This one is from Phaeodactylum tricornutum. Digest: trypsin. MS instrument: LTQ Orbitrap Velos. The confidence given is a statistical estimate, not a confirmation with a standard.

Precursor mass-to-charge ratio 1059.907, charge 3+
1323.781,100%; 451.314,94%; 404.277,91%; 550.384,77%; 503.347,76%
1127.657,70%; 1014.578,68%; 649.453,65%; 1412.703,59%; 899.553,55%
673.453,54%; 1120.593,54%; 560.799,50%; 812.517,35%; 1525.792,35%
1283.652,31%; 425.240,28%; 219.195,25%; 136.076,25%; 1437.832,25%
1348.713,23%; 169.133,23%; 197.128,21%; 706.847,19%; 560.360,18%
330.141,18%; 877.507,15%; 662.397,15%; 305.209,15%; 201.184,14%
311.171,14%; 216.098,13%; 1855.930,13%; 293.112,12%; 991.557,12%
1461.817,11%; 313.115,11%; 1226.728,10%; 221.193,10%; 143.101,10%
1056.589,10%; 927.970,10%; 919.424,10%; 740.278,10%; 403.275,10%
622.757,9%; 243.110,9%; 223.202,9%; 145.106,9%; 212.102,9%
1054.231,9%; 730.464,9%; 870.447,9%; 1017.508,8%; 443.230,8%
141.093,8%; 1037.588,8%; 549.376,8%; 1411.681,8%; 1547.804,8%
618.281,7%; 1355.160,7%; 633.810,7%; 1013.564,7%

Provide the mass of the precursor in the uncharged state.
The calculation (m/z − 1.00728) × 3 returns 3176.699 Da.

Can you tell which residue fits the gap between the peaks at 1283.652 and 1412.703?
A residue mass of 129.043, that of glutamate (E), matches the observed gap of 129.051.

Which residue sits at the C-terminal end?
Lysine [K].

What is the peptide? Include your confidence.
[iTRAQ8plex]-VVGLGM[Oxidation]NEYELSQNPVLDSYVVK[iTRAQ8plex] (confident, 99%)

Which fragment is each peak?
y9 1323.781
y1 451.314
b1 404.277
y2 550.384
b2 503.347
y7 1127.657
y6 1014.578
y3 649.453
b10 1412.703
y5 899.553
b4 673.453
b8 1120.593
y4 812.517
b11 1525.792
b9 1283.652
PVLD internal 425.240
immonium Y 136.076
y10 1437.832
PV-CO internal 169.133
PV internal 197.128
b3 560.360
SQN internal 330.141
b6 877.507
y9^2 662.397
whole tag 305.209
NPV internal 311.171
SQ internal 216.098
EY internal 293.112
b7 991.557
y8 1226.728
b8-CH4SO 1056.589
QN internal 243.110
NP internal 212.102
precursor-NH3^3 1054.231
b5 730.464

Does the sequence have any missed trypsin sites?
Count: 0.

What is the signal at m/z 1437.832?
At m/z 1437.832: y10, corresponding to the last 10 residues (NPVLDSYVVK), charge 1+.

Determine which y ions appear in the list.
y1, y2, y3, y4, y5, y6, y7, y8, y9 and y10.

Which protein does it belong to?
Methyltransferase type 11 domain-containing protein (PTTT1_LOCUS7833, A0A8J9X1U8), residues 94 to 116.